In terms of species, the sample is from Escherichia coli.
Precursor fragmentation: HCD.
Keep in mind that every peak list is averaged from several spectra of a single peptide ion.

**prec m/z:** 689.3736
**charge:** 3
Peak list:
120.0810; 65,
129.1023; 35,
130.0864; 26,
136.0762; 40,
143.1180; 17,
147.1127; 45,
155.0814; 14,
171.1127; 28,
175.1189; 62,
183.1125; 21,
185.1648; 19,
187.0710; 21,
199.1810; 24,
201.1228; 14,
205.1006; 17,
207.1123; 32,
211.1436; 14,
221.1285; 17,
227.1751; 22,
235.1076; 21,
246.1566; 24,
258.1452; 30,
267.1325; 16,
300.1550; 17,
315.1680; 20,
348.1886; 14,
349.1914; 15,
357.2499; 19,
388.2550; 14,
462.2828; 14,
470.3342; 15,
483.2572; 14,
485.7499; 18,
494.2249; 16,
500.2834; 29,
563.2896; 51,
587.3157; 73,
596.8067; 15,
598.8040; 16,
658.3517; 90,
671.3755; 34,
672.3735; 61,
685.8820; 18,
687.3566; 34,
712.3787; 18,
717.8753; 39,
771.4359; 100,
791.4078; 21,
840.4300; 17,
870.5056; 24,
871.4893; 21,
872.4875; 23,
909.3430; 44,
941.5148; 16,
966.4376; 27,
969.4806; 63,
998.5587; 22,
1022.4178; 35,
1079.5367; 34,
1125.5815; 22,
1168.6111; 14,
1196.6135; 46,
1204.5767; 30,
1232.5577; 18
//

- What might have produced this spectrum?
  - RPIMVN[Deamidated]GAEVGAVIASPVER	99%

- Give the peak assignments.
    175.1189 y1
  300.1550 int. AEV
  483.2572 y4-17
  500.2834 y4
  563.2896 b11^2
  587.3157 y5
  598.8040 b12^2
  658.3517 y6
  712.3787 b6
  771.4359 y7
  840.4300 b8
  870.5056 y8
  969.4806 b9
  998.5587 y10
  1125.5815 b11
  1168.6111 a12
  1196.6135 b12

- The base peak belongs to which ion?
  For m/z 771.4359, the assignment is y7: the last 7 residues (IASPVER), charge 1+.